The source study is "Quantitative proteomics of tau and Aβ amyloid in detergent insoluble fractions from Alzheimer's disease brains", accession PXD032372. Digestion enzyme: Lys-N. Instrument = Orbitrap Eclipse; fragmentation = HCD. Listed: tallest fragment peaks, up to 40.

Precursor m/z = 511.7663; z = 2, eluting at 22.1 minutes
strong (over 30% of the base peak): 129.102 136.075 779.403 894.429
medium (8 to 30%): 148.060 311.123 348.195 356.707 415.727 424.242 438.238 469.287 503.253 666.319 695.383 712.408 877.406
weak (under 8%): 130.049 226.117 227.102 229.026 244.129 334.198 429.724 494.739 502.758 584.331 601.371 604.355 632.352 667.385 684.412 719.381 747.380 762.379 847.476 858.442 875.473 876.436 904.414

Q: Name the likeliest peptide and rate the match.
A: KDIRAQYE
Reliability: 99%

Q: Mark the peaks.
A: y1-H2O = 130.049; Imm-Y = 136.075; y1 = 148.060; b2-H2O = 226.117; b2-NH3 = 227.102; b2 = 244.129; y2 = 311.123; b6-NH3(2+) = 348.195; b6(2+) = 356.707; b7-NH3(2+) = 429.724; b7(2+) = 438.238; internal IRAQ = 469.287; parent-H2O(2+) = 502.758; parent-NH3(2+) = 503.253; y5 = 666.319; a6 = 684.412; b6-NH3 = 695.383; b6 = 712.408; y6-NH3 = 762.379; y6 = 779.403; a7 = 847.476; b7-NH3 = 858.442; b7 = 875.473; y7-NH3 = 877.406; y7 = 894.429